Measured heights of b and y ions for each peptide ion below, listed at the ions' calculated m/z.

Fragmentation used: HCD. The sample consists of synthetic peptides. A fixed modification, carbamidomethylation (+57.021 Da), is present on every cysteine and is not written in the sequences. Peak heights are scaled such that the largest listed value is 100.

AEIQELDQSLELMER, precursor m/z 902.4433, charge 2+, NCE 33
175.119|38 [y1] 201.087|61 [b2] 304.162|17 [y2] 314.171|22 [b3]
435.202|30 [y3] 442.230|8 [b4] 548.286|37 [y4] 571.272|18 [b5]
677.329|32 [y5] 790.413|24 [y6] 877.445|56 [y7] 1005.503|63 [y8]
1120.530|100 [y9] 1233.614|85 [y10] 1362.657|75 [y11] 1490.716|22 [y12]
1603.800|5 [y13]

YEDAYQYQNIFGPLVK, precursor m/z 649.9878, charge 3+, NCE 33
147.113|29 [y1] 246.181|16 [y2] 293.113|30 [b2] 359.265|5 [y3]
408.140|35 [b3] 456.318|29 [y4] 479.177|28 [b4] 513.340|63 [y5]
642.241|26 [b5] 660.408|100 [y6] 770.299|24 [b6] 773.492|21 [y7]
887.535|43 [y8] 933.362|6 [b7] 1015.594|10 [y9] 1178.657|8 [y10]

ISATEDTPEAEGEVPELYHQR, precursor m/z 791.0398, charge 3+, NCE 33
175.119|20 [y1] 201.123|14 [b2] 303.178|9 [y2] 440.236|8 [y3]
471.743|18 [y7²⁺] 603.300|14 [y4] 716.384|17 [y5] 845.426|8 [y6]
942.479|100 [y7] 1041.548|17 [y8] 1227.612|20 [y10] 1356.654|10 [y11]
1427.691|6 [y12]

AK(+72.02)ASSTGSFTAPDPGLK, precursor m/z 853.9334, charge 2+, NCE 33
147.113|12 [y1] 260.197|6 [y2] 272.160|59 [b2] 317.218|3 [y3]
343.198|22 [b3] 414.271|100 [y4] 430.230|4 [b4] 529.298|2 [y5]
626.351|32 [y6] 697.388|13 [y7] 798.436|11 [y8] 945.504|8 [y9]
1032.536|7 [y10] 1089.557|18 [y11] 1190.605|11 [y12] 1277.637|11 [y13]
1364.669|12 [y14] 1435.706|20 [y15]

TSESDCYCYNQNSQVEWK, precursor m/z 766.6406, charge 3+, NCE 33
147.113|13 [y1] 462.235|8 [y3] 561.303|88 [y4] 689.362|100 [y5]

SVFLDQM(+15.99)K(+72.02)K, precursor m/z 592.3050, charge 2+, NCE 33
147.113|100 [y1] 187.108|40 [b2] 334.176|11 [b3] 347.229|16 [y2]
494.264|29 [y3] 622.323|6 [y4] 737.350|28 [y5] 850.434|6 [y6]
997.502|7 [y7]

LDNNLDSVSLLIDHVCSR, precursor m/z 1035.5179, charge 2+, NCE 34
175.119|10 [y1] 229.118|9 [b2] 262.151|4 [y2] 343.161|10 [b3]
422.182|17 [y3] 457.204|20 [b4] 521.250|12 [y4] 570.288|9 [b5]
600.314|1 [y10²⁺] 658.309|100 [y5] 685.315|4 [b6] 693.364|1 [y12²⁺]
772.347|2 [b7] 773.336|33 [y6] 886.420|27 [y7] 921.462|1 [y16²⁺]
999.504|33 [y8] 1112.588|19 [y9] 1184.616|1 [b11] 1199.620|66 [y10]
1298.688|16 [y11] 1385.721|27 [y12] 1500.748|33 [y13] 1613.832|7 [y14]

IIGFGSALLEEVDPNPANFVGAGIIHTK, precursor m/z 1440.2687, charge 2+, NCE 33
147.113|13 [y1] 227.175|26 [b2] 385.219|47 [y3] 498.303|20 [y4]
646.356|53 [b7] 759.440|35 [b8] 796.468|50 [y8] 895.536|18 [y9]
1324.737|28 [y13] 1535.833|100 [y15]

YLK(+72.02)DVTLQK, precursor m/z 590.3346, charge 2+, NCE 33
147.113|14 [y1] 275.171|19 [y2] 277.155|14 [b2] 388.255|16 [y3]
396.711|1 [b6²⁺] 452.261|12 [y7²⁺] 477.271|15 [b3] 489.303|25 [y4]
508.803|10 [y8²⁺] 588.372|22 [y5] 592.298|7 [b4] 691.366|2 [b5]
703.398|57 [y6] 792.414|2 [b6] 903.515|100 [y7] 905.498|1 [b7]
1016.599|20 [y8]

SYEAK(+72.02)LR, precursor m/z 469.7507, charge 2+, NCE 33
175.119|15 [y1] 251.103|15 [b2] 280.182|1 [y4²⁺] 288.203|9 [y2]
380.145|2 [b3] 426.235|1 [y6²⁺] 488.319|12 [y3] 559.356|48 [y4]
688.399|100 [y5] 851.462|3 [y6]

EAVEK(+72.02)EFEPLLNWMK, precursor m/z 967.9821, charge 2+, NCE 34
147.113|8 [y1] 201.087|54 [b2] 278.153|18 [y2] 300.155|19 [b3]
429.198|10 [b4] 451.252|1 [y7²⁺] 464.233|26 [y3] 578.276|47 [y4]
629.314|8 [b5] 691.360|26 [y5] 736.369|2 [b12²⁺] 753.887|1 [y11²⁺]
758.357|5 [b6] 804.444|5 [y6] 901.496|100 [y7] 905.425|13 [b7]
1030.539|22 [y8] 1034.468|2 [b8] 1177.607|39 [y9] 1244.604|1 [b10]
1306.650|32 [y10] 1471.731|1 [b12] 1506.766|13 [y11] 1635.809|7 [y12]
1734.877|1 [y13]

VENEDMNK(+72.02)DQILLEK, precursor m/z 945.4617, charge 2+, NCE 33
147.113|58 [y1] 229.118|89 [b2] 276.155|95 [y2] 343.161|53 [b3]
389.239|70 [y3] 472.204|25 [b4] 502.324|100 [y4] 587.231|23 [b5]
615.408|28 [y5] 743.466|27 [y6] 858.493|49 [y7] 1058.609|38 [y8]
1172.652|58 [y9] 1303.693|41 [y10] 1418.720|55 [y11]

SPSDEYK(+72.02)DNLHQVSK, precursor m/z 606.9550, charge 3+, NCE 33
147.113|46 [y1] 185.092|97 [b2] 234.145|88 [y2] 272.124|16 [b3]
299.669|16 [y5²⁺] 333.213|36 [y3] 356.211|8 [y6²⁺] 387.151|16 [b4]
413.233|12 [y7²⁺] 461.272|50 [y4] 470.746|12 [y8²⁺] 516.194|16 [b5]
570.804|43 [y9²⁺] 598.331|88 [y5] 652.336|56 [y10²⁺] 679.257|7 [b6]
679.797|5 [b11²⁺] 711.415|18 [y6] 716.857|24 [y11²⁺] 743.826|7 [b12²⁺]
774.370|35 [y12²⁺] 793.360|8 [b13²⁺] 817.886|100 [y13²⁺] 825.458|39 [y7]
866.413|10 [y14²⁺] 879.373|5 [b7] 940.485|92 [y8] 994.400|6 [b8]
1108.443|2 [b9] 1140.601|47 [y9] 1303.664|12 [y10] 1432.707|3 [y11]

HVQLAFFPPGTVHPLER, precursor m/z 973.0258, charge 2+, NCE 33
175.119|16 [y1] 237.135|32 [b2] 304.162|22 [y2] 365.193|14 [b3]
478.277|12 [b4] 514.298|12 [y4] 549.314|18 [b5] 551.804|5 [y10²⁺]
651.357|7 [y5] 696.383|19 [b6] 843.451|13 [b7] 1005.548|16 [y9]
1102.600|100 [y10] 1249.669|30 [y11] 1396.737|26 [y12] 1467.774|27 [y13]
1580.858|10 [y14] 1708.917|16 [y15]